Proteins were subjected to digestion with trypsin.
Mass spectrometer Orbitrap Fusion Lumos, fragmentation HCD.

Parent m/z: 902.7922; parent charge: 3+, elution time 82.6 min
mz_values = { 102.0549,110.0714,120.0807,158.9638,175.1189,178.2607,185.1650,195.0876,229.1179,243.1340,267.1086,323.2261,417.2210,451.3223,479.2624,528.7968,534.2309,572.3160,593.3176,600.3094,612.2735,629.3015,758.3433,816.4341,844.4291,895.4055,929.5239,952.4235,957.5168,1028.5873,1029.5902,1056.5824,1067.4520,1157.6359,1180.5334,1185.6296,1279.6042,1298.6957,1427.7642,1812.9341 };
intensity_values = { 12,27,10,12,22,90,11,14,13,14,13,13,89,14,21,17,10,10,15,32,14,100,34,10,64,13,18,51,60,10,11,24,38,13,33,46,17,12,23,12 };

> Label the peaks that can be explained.
175.1189: y1 | 417.2210: y4 | 629.3015: y6 | 758.3433: y7 | 895.4055: y8 | 952.4235: y9 | 1067.4520: y10 | 534.2309: y10++ | 1180.5334: y11 | 1279.6042: y12 | 600.3094: b5 | 844.4291: b7 | 957.5168: b8 | 479.2624: b8++ | 1056.5824: b9 | 528.7968: b9++ | 1185.6296: b10 | 593.3176: b10++ | 1427.7642: b12 | 612.2735: y6-NH3 | 572.3160: a5 | 816.4341: a7 | 929.5239: a8 | 1028.5873: a9 | 1157.6359: a10 | 195.0876: internal GH | 229.1179: internal VE | 243.1340: internal EL | 267.1086: internal HE | 102.0549: imm E | 110.0714: imm H | 120.0807: imm F | 1029.5902: a9 isotope

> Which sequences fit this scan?
RDVQTPFLVELEVLDGHEPDGGQR (0.99)

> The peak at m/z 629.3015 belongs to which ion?
For m/z 629.3015, the assignment is y6: the last 6 residues (PDGGQR), charge 1+.